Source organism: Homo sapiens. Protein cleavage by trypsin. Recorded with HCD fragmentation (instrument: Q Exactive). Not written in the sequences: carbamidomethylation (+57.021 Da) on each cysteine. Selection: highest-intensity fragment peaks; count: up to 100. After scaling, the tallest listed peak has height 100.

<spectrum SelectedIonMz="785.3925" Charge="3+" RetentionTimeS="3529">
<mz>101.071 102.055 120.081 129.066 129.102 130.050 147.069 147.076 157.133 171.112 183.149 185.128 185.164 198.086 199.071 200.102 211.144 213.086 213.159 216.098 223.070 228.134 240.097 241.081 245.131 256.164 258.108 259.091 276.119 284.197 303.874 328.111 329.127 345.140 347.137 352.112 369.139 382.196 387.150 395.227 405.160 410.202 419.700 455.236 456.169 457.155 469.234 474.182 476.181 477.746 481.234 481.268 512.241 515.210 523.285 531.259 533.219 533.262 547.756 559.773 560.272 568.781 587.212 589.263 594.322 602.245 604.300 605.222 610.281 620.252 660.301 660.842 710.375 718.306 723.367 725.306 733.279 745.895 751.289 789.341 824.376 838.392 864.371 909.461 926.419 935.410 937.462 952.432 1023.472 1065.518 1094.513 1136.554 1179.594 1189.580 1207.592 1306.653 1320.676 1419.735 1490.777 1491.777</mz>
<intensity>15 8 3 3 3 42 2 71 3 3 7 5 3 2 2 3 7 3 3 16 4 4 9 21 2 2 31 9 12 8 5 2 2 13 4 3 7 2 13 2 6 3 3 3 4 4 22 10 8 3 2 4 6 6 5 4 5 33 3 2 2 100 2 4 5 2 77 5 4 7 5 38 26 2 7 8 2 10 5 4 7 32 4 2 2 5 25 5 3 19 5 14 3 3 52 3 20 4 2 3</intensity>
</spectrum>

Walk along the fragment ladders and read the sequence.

Charge 3+ and m/z 785.3925 put the neutral mass of the precursor at 2353.156 Da.

With water plus a proton (19.018) as the starting point, the y ladder from the C-terminus reads:
y1 147.076: +128.058 = Q
y2 276.119: +129.043 = E
y3 405.160: +129.041 = E
y4 533.219: +128.059 = Q
y5 620.252: +87.033 = S
y6 751.289: +131.037 = M
y7 864.371: +113.082 = L/I
y8 935.410: +71.039 = A
Whole peptide (MH+) minus the last y ion: 1418.75 = unidentified residues

With a proton (1.007) as the starting point, the b ladder from the N-terminus reads:
b2 211.144: +210.137 = a gap that fits L/I + P (order open)
b4 395.227: +184.083 = a gap that fits P + S (order open)
b5 523.285: +128.058 = Q
b6 594.322: +71.037 = A
b7 723.367: +129.045 = E
b8 838.392: +115.025 = D
b9 937.462: +99.070 = V
b10 1065.518: +128.056 = Q
b11 1136.554: +71.036 = A
b12 1207.592: +71.038 = A
b13 1320.676: +113.084 = L/I
b14 1419.735: +99.059 = V
b15 1490.777: +71.042 = A

Putting the steps together: {210.137}{184.083}QAEDVQAALVALMSQEEQ. This is not a full sequence. L is written for L/I.

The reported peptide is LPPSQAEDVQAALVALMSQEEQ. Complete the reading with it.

210.137 = LP (calculated 210.137)
184.083 = PS (calculated 184.085)
Its calculated mass is 2353.147 Da, and the precursor gives 2353.156.

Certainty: firm
Labelled peaks: 101.071 (Q immonium) | 102.055 (E immonium) | 129.066 (y1-H2O) | 130.050 (y1-NH3) | 147.076 (y1) | 157.133 (int. AL-CO) | 171.112 (int. VA) | 183.149 (a2) | 185.128 (int. AL) | 185.164 (int. LV-CO) | 198.086 (int. SQ-H2O) | 200.102 (int. QA) | 211.144 (b2) | 213.159 (int. LV) | 216.098 (int. SQ) | 228.134 (int. VQ) | 245.131 (int. LM) | 256.164 (int. AAL) | 258.108 (y2-H2O) | 259.091 (y2-NH3) | 276.119 (y2) | 284.197 (int. ALV) | 329.127 (int. MSQ-H2O) | 345.140 (int. SQE) | 347.137 (int. MSQ) | 387.150 (y3-H2O) | 395.227 (b4) | 405.160 (y3) | 410.202 (int. PPSQ) | 474.182 (int. SQEE) | 476.181 (int. MSQE) | 515.210 (y4-H2O) | 523.285 (b5) | 533.219 (y4) | 594.322 (b6) | 602.245 (y5-H2O) | 610.281 (int. PPSQAE) | 620.252 (y5) | 723.367 (b7) | 733.279 (y6-H2O) | 751.289 (y6) | 838.392 (b8) | 864.371 (y7) | 909.461 (a9) | 935.410 (y8) | 937.462 (b9) | 1065.518 (b10) | 1136.554 (b11) | 1179.594 (a12) | 1189.580 (b12-H2O) | 1207.592 (b12) | 1320.676 (b13) | 1419.735 (b14) | 1490.777 (b15)